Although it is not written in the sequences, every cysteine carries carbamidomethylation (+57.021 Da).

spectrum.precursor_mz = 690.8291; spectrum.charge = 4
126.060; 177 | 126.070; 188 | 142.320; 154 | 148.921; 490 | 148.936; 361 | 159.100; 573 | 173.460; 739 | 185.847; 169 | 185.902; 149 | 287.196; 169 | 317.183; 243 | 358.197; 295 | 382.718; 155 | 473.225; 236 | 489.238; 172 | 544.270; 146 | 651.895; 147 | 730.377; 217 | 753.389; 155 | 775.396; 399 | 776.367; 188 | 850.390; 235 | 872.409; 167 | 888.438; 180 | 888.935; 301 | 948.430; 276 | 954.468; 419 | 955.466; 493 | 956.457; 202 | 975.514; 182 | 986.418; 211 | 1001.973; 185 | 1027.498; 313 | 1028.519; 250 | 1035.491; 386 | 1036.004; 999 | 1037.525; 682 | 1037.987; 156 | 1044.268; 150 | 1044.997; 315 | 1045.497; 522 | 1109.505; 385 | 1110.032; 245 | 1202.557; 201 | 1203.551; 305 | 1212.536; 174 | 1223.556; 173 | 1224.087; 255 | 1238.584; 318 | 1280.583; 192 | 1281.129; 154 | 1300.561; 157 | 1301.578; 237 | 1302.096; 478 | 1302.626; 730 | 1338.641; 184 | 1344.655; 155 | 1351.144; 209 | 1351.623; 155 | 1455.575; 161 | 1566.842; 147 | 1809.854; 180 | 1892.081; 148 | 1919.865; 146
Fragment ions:
- z1, 159.100
- z4, 358.197
- z5, 473.225
- z6, 544.270
- z10, 986.418
- z12, 1212.536
- z25^3, 872.409
- c3, 317.183
- c7, 730.377
- c9, 954.468
- c14^2, 775.396
- c16^2, 888.438
- c19^2, 1044.997
- c20^2, 1109.505
- c22^2, 1202.557
- c25^2, 1302.096
- c16^2 iso1, 888.935
- c9 iso1, 955.466
- c19^2 iso1, 1045.497
Suggested sequence: ELGDIQGHSRPVNEEPEPSEADAAGR
Certainty: 90%
Alternatives: -
Molecular formula: C113H178N36O45; Calculated mass: 2759.2747 Da; Explained intensity: 34%; Cleavages seen: 11 of 25; Protein: Sperm antigen with calponin homology and coiled-coil domains 1 (Specc1, A0A0J9YTU3); Protein positions: 766-791; Measured neutral mass: 2759.287 Da; Order not fixed by the main ion series: L2-G3, D4-G7, H8-S9, R10-E14, E15-P16, E17-S19, A23-G25

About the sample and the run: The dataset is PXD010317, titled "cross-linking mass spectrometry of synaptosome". Sample source (organism): Mus musculus. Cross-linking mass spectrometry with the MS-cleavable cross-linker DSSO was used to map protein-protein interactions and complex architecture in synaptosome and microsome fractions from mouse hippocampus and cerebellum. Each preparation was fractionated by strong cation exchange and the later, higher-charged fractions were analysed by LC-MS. Conditions of this sample: run type: fraction series; strain: C57BL/6; material: cerebellum; extract: synaptosome fraction; treatment: DSSO cross-linking; fraction: SCX fraction 17. Digestion was done with trypsin. Spectra were acquired by ETD fragmentation; the instrument was LTQ Orbitrap Elite.